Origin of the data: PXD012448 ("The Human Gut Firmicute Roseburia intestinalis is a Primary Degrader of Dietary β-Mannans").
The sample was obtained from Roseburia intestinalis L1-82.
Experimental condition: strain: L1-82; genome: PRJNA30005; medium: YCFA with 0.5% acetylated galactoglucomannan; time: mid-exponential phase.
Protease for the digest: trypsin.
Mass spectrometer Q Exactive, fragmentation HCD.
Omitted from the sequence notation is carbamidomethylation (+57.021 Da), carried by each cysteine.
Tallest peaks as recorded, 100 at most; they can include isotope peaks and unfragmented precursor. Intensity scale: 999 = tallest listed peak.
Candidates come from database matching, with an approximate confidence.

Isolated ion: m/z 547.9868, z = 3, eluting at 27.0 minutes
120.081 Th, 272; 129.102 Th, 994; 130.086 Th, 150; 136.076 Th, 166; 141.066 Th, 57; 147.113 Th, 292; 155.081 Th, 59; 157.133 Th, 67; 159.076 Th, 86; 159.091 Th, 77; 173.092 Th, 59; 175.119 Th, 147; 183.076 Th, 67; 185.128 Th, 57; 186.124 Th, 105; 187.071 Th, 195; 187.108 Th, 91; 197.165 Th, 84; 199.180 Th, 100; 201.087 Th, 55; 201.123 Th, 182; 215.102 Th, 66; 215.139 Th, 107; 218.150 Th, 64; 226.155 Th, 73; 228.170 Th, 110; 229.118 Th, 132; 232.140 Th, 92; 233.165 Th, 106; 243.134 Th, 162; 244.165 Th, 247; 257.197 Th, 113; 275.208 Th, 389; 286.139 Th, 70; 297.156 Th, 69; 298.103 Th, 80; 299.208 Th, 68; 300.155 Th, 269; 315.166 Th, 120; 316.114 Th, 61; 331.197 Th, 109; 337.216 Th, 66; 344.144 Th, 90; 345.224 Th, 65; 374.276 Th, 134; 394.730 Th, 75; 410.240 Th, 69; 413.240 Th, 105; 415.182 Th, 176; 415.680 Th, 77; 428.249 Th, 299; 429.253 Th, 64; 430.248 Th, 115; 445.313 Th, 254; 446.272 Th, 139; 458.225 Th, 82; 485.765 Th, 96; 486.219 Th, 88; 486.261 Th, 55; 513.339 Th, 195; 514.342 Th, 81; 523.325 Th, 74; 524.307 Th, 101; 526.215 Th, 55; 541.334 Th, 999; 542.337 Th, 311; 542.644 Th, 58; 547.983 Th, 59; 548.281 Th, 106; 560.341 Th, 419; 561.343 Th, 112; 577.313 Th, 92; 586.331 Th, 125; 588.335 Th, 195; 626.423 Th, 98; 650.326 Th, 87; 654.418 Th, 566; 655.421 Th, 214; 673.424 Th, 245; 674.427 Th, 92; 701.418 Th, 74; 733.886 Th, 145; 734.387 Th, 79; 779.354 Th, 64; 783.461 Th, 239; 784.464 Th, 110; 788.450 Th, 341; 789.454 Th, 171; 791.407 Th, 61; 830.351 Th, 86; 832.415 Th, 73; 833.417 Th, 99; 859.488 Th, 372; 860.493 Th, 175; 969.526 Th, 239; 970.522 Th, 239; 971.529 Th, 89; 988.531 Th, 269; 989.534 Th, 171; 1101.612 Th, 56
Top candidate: KGELLIEADLDAVKK (0.99)
Formula: C73H128N18O24
Error: +2.2 ppm
Order not shown by the fragments: K1-G2
Peak annotations: y1 = 147.113, y2 = 275.208, y3 = 374.276, y4 = 445.313, y5 = 560.341, y6 = 673.424, y6^2 = 337.216, y7 = 788.450, y7^2 = 394.730, y8 = 859.488, y8^2 = 430.248, y9 = 988.531, y10 = 1101.612, b2 = 186.124, b3 = 315.166, b4 = 428.249, b5 = 541.334, b6 = 654.418, b7 = 783.461, b9 = 969.526, y1-18 = 129.102, y1-17 = 130.086, y2-18 = 257.197, y9-18 = 970.522, y9-18^2 = 485.765, b3-18 = 297.156, b4-18 = 410.240, b5-18 = 523.325, b5-17 = 524.307, a5 = 513.339, a6 = 626.423, p^3 = 547.983, internal GE-28 = 159.076, internal EA-28 = 173.092, internal EA-18 = 183.076, internal GE = 187.071, internal EA = 201.087, internal DL-28 = 201.123, internal EL-28 = 215.139, internal VK = 228.170, internal DL = 229.118, internal EL = 243.134, internal DAV = 286.139, internal EAD-18 = 298.103, internal AVK = 299.208, internal GEL = 300.155, internal EAD = 316.114, internal DLD = 344.144, internal GELL = 413.240, internal ADLD = 415.182, b4 iso1 = 429.253, a5 iso1 = 514.342, b5 iso1 = 542.337, y5 iso1 = 561.343, b6 iso1 = 655.421, y6 iso1 = 674.427, b7 iso1 = 784.464, y7 iso1 = 789.454, y8 iso1 = 860.493, y9-18 iso1 = 971.529, y9 iso1 = 989.534